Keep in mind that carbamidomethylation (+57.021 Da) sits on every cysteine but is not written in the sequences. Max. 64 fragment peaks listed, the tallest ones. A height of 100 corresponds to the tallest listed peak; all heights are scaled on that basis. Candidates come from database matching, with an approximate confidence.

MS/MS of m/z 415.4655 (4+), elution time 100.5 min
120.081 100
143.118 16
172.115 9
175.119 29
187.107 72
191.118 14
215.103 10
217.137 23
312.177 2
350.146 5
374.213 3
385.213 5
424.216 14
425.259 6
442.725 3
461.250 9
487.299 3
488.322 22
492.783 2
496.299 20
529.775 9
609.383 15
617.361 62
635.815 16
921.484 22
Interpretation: FAGLPDHPEHALAQR, probable
Mods: none | Elemental formula: C74H111N23O21 | Calculated mass: 1657.8325 Da | Bonds covered: 6 of 14 | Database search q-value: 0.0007 | Taxon: Pseudomonas putida
Fragment ions:
- y1, 175.119
- y3, 374.213
- y4, 487.299
- y8, 921.484
- y8++, 461.250
- y9++, 529.775
- y11++, 635.815
- y11+++, 424.216
- a2, 191.118
- internal PDH, 350.146
- imm. F, 120.081

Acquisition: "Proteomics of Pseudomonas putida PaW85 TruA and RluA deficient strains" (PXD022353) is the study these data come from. The sample comes from Pseudomonas putida KT2440. Conditions of this sample: strain: PaW85 (KT2440 isogenic); material: whole cells; genotype: truA deletion; medium: M9 glucose + casamino acids; time: mid-log phase. Proteins were subjected to digestion with trypsin. Instrument used: LTQ Orbitrap XL.